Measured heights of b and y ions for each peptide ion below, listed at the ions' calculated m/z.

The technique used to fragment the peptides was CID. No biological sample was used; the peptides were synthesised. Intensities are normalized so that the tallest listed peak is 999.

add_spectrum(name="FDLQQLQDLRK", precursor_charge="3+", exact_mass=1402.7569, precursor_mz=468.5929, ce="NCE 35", mz_values=[147.113, 208.653, 263.103, 266.166, 303.214, 330.195, 376.187, 386.737, 416.298, 450.767, 504.245, 514.796, 531.325, 571.338, 628.852, 629.333, 632.304, 659.383, 745.388, 772.468, 873.446, 900.526, 988.473], intensity_values=[7, 7, 111, 2, 3, 8, 18, 20, 10, 80, 12, 198, 19, 999, 481, 481, 12, 11, 4, 5, 1, 2, 4], ann=["y1", "y3^2+", "b2", "y4^2+", "y2", "y5^2+", "b3", "y6^2+", "y3", "y7^2+", "b4", "y8^2+", "y4", "y9^2+", "y10^2+", "b10^2+", "b5", "y5", "b6", "y6", "b7", "y7", "b8"])

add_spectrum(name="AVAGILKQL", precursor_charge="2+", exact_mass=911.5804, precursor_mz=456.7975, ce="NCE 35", mz_values=[132.102, 171.113, 242.150, 260.160, 299.171, 307.715, 327.221, 371.745, 388.255, 391.250, 412.255, 421.279, 501.340, 525.340, 614.424, 653.434, 671.445, 742.482, 781.493, 841.551], intensity_values=[62, 333, 421, 305, 95, 13, 18, 300, 383, 676, 728, 24, 968, 481, 119, 554, 369, 999, 836, 3], ann=["y1", "b2", "b3", "y2", "b4", "y5^2+", "b7^2+", "y7^2+", "y3", "b8^2+", "b5", "y8^2+", "y4", "b6", "y5", "b7", "y6", "y7", "b8", "y8"])

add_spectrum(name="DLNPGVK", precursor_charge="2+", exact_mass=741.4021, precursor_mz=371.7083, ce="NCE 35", mz_values=[147.113, 200.631, 229.118, 246.181, 257.653, 303.203, 314.195, 343.161, 400.255, 440.214, 497.235, 514.298, 596.304, 627.382], intensity_values=[28, 2, 355, 7, 4, 6, 22, 98, 301, 1, 10, 999, 35, 2], ann=["y1", "y4^2+", "b2", "y2", "y5^2+", "y3", "y6^2+", "b3", "y4", "b4", "b5", "y5", "b6", "y6"])

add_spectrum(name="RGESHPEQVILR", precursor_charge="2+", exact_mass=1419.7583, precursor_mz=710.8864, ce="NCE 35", mz_values=[214.130, 288.203, 343.172, 379.232, 397.183, 401.287, 427.758, 430.204, 461.212, 500.355, 510.746, 567.263, 567.289, 604.325, 623.831, 628.414, 632.836, 664.316, 757.457, 793.359, 854.509, 921.417, 991.568, 1020.486, 1078.600, 1133.570, 1207.643, 1246.654, 1264.664], intensity_values=[29, 65, 242, 12, 110, 78, 22, 134, 531, 82, 686, 820, 820, 45, 264, 627, 162, 61, 44, 593, 999, 122, 302, 220, 532, 205, 216, 626, 341], ann=["b2", "y2", "b3", "y6^2+", "b7^2+", "y3", "y7^2+", "b4", "b8^2+", "y4", "b9^2+", "b5", "b10^2+", "y10^2+", "b11^2+", "y5", "y11^2+", "b6", "y6", "b7", "y7", "b8", "y8", "b9", "y9", "b10", "y10", "b11", "y11"])

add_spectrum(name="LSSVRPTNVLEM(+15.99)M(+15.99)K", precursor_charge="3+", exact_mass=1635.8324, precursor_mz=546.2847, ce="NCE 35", mz_values=[201.123, 272.166, 285.617, 288.155, 294.148, 320.692, 342.159, 371.216, 387.224, 391.693, 428.238, 441.184, 448.714, 477.772, 499.238, 534.314, 547.765, 570.226, 598.835, 625.815, 672.353, 675.349, 683.310, 718.865, 741.425, 745.871, 762.381, 782.379, 855.468, 896.422, 954.537, 997.469, 1067.621, 1094.522], intensity_values=[55, 7, 7, 3, 4, 1, 59, 4, 5, 22, 26, 26, 7, 175, 3, 999, 1, 148, 12, 59, 6, 65, 170, 910, 8, 20, 309, 18, 21, 4, 31, 1, 1, 1], ann=["b2", "b5^2+", "y4^2+", "b3", "y2", "b6^2+", "y5^2+", "b7^2+", "b4", "y6^2+", "b8^2+", "y3", "y7^2+", "b9^2+", "y8^2+", "b10^2+", "y9^2+", "y4", "b11^2+", "y10^2+", "b12^2+", "y11^2+", "y5", "y12^2+", "b7", "b13^2+", "y13^2+", "y6", "b8", "y7", "b9", "y8", "b10", "y9"])

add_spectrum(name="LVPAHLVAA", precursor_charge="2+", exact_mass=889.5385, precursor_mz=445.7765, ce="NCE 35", mz_values=[161.092, 213.160, 259.658, 260.160, 291.174, 310.213, 316.200, 339.700, 365.734, 373.245, 381.250, 389.235, 401.253, 510.303, 518.309, 581.341, 631.393, 678.393, 730.461, 801.498], intensity_values=[44, 363, 1, 3, 1, 2, 1, 682, 13, 4, 2, 5, 161, 2, 20, 2, 4, 999, 110, 23], ann=["y2", "b2", "b5^2+", "y3", "y6^2+", "b3", "b6^2+", "y7^2+", "b7^2+", "y4", "b4", "y8^2+", "b8^2+", "y5", "b5", "y6", "b6", "y7", "b7", "b8"])

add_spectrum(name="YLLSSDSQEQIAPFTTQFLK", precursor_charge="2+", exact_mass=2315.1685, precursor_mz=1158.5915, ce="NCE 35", mz_values=[390.239, 407.265, 477.271, 535.324, 564.303, 583.334, 636.372, 647.364, 679.330, 737.419, 766.362, 775.914, 819.430, 876.944, 884.488, 894.420, 920.460, 963.976, 981.540, 1020.518, 1023.463, 1052.578, 1077.060, 1165.662, 1264.606, 1293.720, 1335.643, 1422.763, 1432.695, 1550.821, 1579.764, 1637.853, 1680.812, 1752.880, 1781.859, 1839.912, 1909.918, 1926.944], intensity_values=[1, 9, 4, 13, 4, 1, 35, 4, 14, 41, 5, 5, 2, 19, 12, 17, 11, 44, 893, 42, 47, 999, 2, 65, 243, 88, 358, 85, 10, 22, 33, 40, 17, 28, 10, 23, 10, 5], ann=["b3", "y3", "b4", "y4", "b5", "y10^2+", "y5", "y11^2+", "b6", "y6", "b7", "y13^2+", "y14^2+", "y15^2+", "y7", "b8", "y16^2+", "y17^2+", "y8", "y18^2+", "b9", "y9", "y19^2+", "y10", "b11", "y11", "b12", "y12", "b13", "y13", "b14", "y14", "b15", "y15", "b16", "y16", "b17", "y17"])

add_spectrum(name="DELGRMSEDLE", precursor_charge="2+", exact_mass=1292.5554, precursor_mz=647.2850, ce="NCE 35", mz_values=[245.077, 261.145, 286.145, 358.161, 376.171, 395.182, 415.182, 440.197, 459.703, 505.214, 517.216, 525.250, 571.283, 573.758, 589.772, 592.246, 702.324, 723.287, 789.356, 879.388, 918.399, 936.409, 1033.426, 1049.493, 1146.510], intensity_values=[147, 138, 5, 99, 82, 25, 21, 5, 45, 261, 412, 325, 138, 999, 97, 98, 172, 91, 515, 33, 437, 251, 598, 150, 573], ann=["b2", "y2", "b5^2+", "b3", "y3", "b7^2+", "b4", "y7^2+", "b8^2+", "y4", "b9^2+", "y9^2+", "b5", "b10^2+", "y10^2+", "y5", "b6", "y6", "b7", "y7", "b8", "y8", "b9", "y9", "b10"])

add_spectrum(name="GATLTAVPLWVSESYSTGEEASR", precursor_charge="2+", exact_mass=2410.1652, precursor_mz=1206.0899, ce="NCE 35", mz_values=[462.231, 515.282, 591.273, 614.351, 648.295, 651.776, 701.310, 711.404, 749.342, 794.350, 824.488, 836.374, 948.952, 984.471, 999.438, 1010.567, 1086.470, 1109.635, 1142.061, 1196.667, 1302.544, 1325.710, 1401.613, 1412.742, 1575.805, 1587.692, 1763.885, 1797.829, 1896.897], intensity_values=[23, 45, 2, 100, 45, 4, 4, 5, 52, 9, 23, 100, 25, 2, 49, 32, 59, 64, 15, 7, 159, 31, 74, 8, 25, 89, 15, 999, 94], ann=["y4", "b6", "y5", "b7", "y6", "y12^2+", "y13^2+", "b8", "y7", "y14^2+", "b9", "y8", "y17^2+", "y18^2+", "y9", "b10", "y10", "b11", "y21^2+", "b12", "y12", "b13", "y13", "b14", "b15", "y14", "b17", "y16", "y17"])

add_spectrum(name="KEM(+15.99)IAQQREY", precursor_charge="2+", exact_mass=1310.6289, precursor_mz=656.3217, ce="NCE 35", mz_values=[258.145, 295.154, 311.124, 362.175, 405.180, 423.213, 454.235, 467.225, 501.263, 518.264, 527.753, 565.785, 589.301, 592.274, 595.283, 717.360, 723.342, 794.379, 845.419, 907.463, 1001.520, 1054.499, 1130.562, 1183.541], intensity_values=[125, 3, 17, 3, 59, 6, 121, 371, 334, 153, 49, 681, 211, 81, 492, 106, 621, 999, 70, 489, 16, 439, 12, 490], ann=["b2", "b5^2+", "y2", "y5^2+", "b3", "b7^2+", "y7^2+", "y3", "b8^2+", "b4", "y8^2+", "b9^2+", "b5", "y9^2+", "y4", "b6", "y5", "y6", "b7", "y7", "b8", "y8", "b9", "y9"])

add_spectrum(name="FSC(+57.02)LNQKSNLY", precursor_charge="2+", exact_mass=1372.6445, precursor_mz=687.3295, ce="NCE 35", mz_values=[235.108, 295.165, 395.138, 409.208, 483.229, 490.264, 496.240, 508.222, 540.251, 570.279, 596.793, 613.795, 622.265, 624.335, 750.324, 752.394, 866.437, 878.419, 965.451, 979.521, 1079.494, 1139.551, 1192.578, 1226.583], intensity_values=[25, 145, 87, 18, 16, 23, 48, 166, 200, 211, 999, 54, 85, 190, 156, 98, 295, 104, 77, 93, 281, 29, 67, 7], ann=["b2", "y2", "b3", "y3", "b8^2+", "y8^2+", "y4", "b4", "b9^2+", "y9^2+", "b10^2+", "y10^2+", "b5", "y5", "b6", "y6", "y7", "b7", "b8", "y8", "b9", "y9", "b10", "y10"])

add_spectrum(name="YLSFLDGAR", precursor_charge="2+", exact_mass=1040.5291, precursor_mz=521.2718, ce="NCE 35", mz_values=[175.119, 246.156, 266.148, 277.155, 303.178, 339.682, 364.187, 383.198, 418.204, 439.740, 511.255, 531.289, 624.339, 678.357, 739.366, 765.389, 796.388, 867.425, 878.473], intensity_values=[9, 4, 1, 279, 58, 1, 68, 14, 105, 7, 19, 117, 43, 130, 31, 999, 2, 11, 20], ann=["y1", "y2", "y5^2+", "b2", "y3", "y6^2+", "b3", "y7^2+", "y4", "y8^2+", "b4", "y5", "b5", "y6", "b6", "y7", "b7", "b8", "y8"])

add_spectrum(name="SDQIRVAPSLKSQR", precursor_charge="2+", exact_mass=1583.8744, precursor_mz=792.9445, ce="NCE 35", mz_values=[303.178, 331.125, 390.210, 408.240, 434.238, 443.759, 444.209, 477.754, 493.293, 518.305, 534.296, 571.344, 598.343, 600.310, 627.886, 631.389, 641.859, 691.915, 699.378, 705.889, 718.421, 749.428, 770.416, 815.473, 867.468, 886.510, 954.500, 985.579, 1067.584, 1141.680, 1195.679, 1254.764, 1282.711, 1382.823, 1410.770], intensity_values=[5, 15, 14, 3, 3, 2, 11, 3, 3, 12, 3, 18, 3, 41, 24, 10, 16, 999, 18, 8, 12, 10, 74, 125, 5, 112, 13, 110, 41, 1, 45, 2, 7, 12, 38], ann=["y2", "b3", "y3", "y7^2+", "b8^2+", "y8^2+", "b4", "b9^2+", "y9^2+", "y4", "b10^2+", "y10^2+", "b11^2+", "b5", "y11^2+", "y5", "b12^2+", "y12^2+", "b6", "b13^2+", "y6", "y13^2+", "b7", "y7", "b8", "y8", "b9", "y9", "b10", "y10", "b11", "y11", "b12", "y12", "b13"])